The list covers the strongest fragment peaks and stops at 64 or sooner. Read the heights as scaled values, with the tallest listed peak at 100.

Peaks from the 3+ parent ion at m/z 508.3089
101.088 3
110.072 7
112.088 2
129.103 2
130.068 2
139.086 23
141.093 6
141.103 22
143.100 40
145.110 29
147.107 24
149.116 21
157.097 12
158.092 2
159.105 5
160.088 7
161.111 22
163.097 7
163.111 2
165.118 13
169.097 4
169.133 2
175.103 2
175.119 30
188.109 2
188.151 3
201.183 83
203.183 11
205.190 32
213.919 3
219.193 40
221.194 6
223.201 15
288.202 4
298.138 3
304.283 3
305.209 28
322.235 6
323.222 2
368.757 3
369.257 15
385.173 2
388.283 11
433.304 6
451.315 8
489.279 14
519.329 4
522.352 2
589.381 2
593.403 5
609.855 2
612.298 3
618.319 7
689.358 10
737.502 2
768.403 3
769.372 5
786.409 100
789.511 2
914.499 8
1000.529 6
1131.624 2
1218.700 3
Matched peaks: 175.119 = y1 +R, 288.202 = y2 +L, 489.279 = y4 +SN, 618.319 = y5 +E, 689.358 = y6 +A, 786.409 = y7 +P, 369.257 = b1++ +[iTRAQ8plex]-K[iTRAQ8plex], 158.092 = y1-NH3, 768.403 = y7-H2O, 1218.700 = b6-NH3, 609.855 = b6-NH3++, 298.138 = int. PAE, 385.173 = int. PAES, 612.298 = int. PAESNL, 112.088 = Imm-R-NH3, 305.209 = cleaved tag
Plausible peptides:
- [iTRAQ8plex]-K[iTRAQ8plex]PAESNLR (prob. 0.99)
Modifications: an iTRAQ 8-plex tag on the N-terminus and an iTRAQ 8-plex tag on K1
Chemical formula: C52[13C]14H115N19[15N]2O19
Theoretical neutral mass: 1521.9088 Da
Error: -2.6 ppm
Intensity explained: 30%
Backbone bonds with an ion: 6 of 7
From protein: Glutamine synthetase (A0A3Q1FN34)
Protein positions: 107-114
Species: Acanthochromis polyacanthus
Observed mass: 1521.905 Da
Order taken from the database: S5-N6

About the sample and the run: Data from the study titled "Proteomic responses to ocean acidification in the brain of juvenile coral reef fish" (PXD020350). Sampled organism(s): Acanthochromis polyacanthus. Conditions of this sample: material: whole brain; time: juvenile, 5 weeks old; extract: protein, tryptic peptides, SCX fractionated; mixed channels: control and elevated CO2 (short-term, long-term, inter-generational) for sensitive and tolerant parental phenotypes. The enzyme used for digestion was trypsin. Measured on Q Exactive HF.